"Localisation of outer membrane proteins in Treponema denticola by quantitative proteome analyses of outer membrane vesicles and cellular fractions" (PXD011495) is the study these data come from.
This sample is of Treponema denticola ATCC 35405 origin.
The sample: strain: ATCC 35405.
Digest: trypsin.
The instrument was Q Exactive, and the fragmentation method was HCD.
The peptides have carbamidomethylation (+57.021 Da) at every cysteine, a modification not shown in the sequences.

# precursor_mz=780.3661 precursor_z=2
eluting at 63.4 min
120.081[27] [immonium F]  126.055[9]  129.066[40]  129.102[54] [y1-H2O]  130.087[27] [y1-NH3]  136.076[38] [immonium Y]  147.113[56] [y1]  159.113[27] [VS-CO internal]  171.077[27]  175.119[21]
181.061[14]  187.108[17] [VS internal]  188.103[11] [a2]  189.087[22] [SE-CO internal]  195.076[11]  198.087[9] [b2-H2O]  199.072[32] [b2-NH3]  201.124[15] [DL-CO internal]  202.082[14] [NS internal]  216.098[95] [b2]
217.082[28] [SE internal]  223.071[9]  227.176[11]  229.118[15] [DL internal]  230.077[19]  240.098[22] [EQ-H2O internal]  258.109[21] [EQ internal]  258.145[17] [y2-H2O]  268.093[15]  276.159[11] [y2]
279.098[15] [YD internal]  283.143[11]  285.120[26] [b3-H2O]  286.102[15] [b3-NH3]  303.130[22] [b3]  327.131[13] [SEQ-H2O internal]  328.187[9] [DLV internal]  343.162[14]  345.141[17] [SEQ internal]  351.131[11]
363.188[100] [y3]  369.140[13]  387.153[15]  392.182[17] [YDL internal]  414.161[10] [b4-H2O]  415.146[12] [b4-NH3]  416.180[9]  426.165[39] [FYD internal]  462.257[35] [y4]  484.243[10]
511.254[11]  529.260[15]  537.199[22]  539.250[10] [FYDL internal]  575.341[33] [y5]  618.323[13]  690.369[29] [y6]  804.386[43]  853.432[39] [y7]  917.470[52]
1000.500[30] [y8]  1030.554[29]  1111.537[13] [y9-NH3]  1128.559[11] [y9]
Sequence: TNSEQFYDLVSEK
Assignment confidence: very strong, 99%
Also possible: none
PTMs: none
Precursor mass error: +1.6 ppm
Bond coverage: 11 of 12
From protein: Adenosine/AMP deaminase family protein (TDE_0188, Q73RA3)
Residues: 273-285
Neutral mass: 1558.718 Da
Order not shown by the fragments: T1-N2